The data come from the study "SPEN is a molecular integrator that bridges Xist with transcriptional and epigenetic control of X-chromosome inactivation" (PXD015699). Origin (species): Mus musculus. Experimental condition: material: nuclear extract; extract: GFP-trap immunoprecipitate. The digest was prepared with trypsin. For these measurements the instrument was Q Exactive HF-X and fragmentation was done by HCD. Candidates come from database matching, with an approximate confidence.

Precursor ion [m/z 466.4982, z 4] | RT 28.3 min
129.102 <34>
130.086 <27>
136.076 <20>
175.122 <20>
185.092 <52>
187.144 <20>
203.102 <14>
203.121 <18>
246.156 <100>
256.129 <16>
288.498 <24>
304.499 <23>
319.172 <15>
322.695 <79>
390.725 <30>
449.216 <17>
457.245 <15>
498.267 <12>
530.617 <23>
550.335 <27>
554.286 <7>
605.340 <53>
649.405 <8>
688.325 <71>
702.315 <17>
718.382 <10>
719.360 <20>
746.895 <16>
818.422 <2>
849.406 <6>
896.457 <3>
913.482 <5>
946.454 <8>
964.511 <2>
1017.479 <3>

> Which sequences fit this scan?
TTAPGPEPAKPGDLREAR - firm, 99%

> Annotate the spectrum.
175.122: y1
246.156: y2
322.695: y5++
913.482: y8
457.245: y8++
605.340: y11++
718.382: y13++
746.895: y14++
498.267: y14+++
530.617: y15+++
203.102: b2
896.457: y8-NH3
185.092: b2-H2O
256.129: b3-H2O

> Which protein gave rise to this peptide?
Zinc finger CCCH domain-containing protein 18 (Zc3h18, Q0P678), residues 648 to 665.

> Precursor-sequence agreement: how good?
From the calculated m/z, 466.4984, an error of -0.5 ppm follows.

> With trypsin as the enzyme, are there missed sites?
Missed sites: 1, after R15.